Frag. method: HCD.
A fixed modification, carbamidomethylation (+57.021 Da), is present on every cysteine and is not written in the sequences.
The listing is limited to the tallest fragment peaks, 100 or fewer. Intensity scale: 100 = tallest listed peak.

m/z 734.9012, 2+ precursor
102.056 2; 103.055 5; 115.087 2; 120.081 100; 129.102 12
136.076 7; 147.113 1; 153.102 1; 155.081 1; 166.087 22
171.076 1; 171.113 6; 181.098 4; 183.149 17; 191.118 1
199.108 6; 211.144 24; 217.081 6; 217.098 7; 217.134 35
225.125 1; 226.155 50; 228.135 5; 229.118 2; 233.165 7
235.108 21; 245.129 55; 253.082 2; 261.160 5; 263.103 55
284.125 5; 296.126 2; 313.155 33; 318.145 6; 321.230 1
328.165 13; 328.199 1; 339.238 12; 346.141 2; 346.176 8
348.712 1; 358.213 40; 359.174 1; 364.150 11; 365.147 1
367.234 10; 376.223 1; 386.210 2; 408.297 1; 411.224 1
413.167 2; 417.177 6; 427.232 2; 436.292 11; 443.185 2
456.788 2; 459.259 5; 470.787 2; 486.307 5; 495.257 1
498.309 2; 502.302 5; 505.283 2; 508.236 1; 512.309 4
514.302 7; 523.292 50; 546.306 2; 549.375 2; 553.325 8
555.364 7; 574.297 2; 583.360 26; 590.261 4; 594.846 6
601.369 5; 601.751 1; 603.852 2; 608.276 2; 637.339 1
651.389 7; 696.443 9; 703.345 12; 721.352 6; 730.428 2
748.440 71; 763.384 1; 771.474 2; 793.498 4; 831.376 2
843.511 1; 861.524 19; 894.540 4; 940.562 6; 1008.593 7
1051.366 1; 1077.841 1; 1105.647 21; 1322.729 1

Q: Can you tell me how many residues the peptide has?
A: 12 residues long.

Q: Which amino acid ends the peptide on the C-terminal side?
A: Residue: phenylalanine (F).

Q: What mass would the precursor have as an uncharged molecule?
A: Taking the proton mass 1.00728 off the m/z and then multiplying by 2 gives 1467.788 Da.

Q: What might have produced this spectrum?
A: FDTPFLPKPLFF
Probability: 0.99
Next best: none

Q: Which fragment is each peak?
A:
* 166.087 = y1+ +F
* 313.155 = y2+ +F
* 523.292 = y4+ +PL
* 651.389 = y5+ +K
* 748.440 = y6+ +P
* 861.524 = y7+ +L
* 1008.593 = y8+ +F
* 1105.647 = y9+ +P
* 553.325 = y9++
* 603.852 = y10++ +T
* 263.103 = b2+ +FD
* 364.150 = b3+ +T
* 608.276 = b5+ +PF
* 721.352 = b6+ +L
* 505.283 = y4-H2O+
* 594.846 = y10-H2O++
* 346.141 = b3-H2O+
* 590.261 = b5-H2O+
* 703.345 = b6-H2O+
* 235.108 = a2+
* 171.113 = TP-CO internal
* 181.098 = TP-H2O internal
* 183.149 = LP-CO internal
* 199.108 = TP internal
* 211.144 = LP internal
* 217.081 = DT internal
* 217.134 = PF-CO internal
* 226.155 = PK internal
* 233.165 = FL-CO internal
* 245.129 = PF internal
* 261.160 = FL internal
* 328.165 = TPF-H2O internal
* 339.238 = LPK internal
* 346.176 = TPF internal
* 358.213 = PFL internal
* 436.292 = LPKP internal
* 459.259 = TPFL internal
* 486.307 = FLPK internal
* 583.360 = PFLPK internal
* 120.081 = imm F

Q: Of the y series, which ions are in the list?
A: y1, y2, y4, y5, y6, y7, y8, y9 and y10.

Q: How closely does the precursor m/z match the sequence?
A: +5.2 ppm, based on a calculated m/z of 734.8974.

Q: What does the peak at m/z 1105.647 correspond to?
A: m/z 1105.647 is labelled y9+, which refers to the last 9 residues (PFLPKPLFF), charge 1+.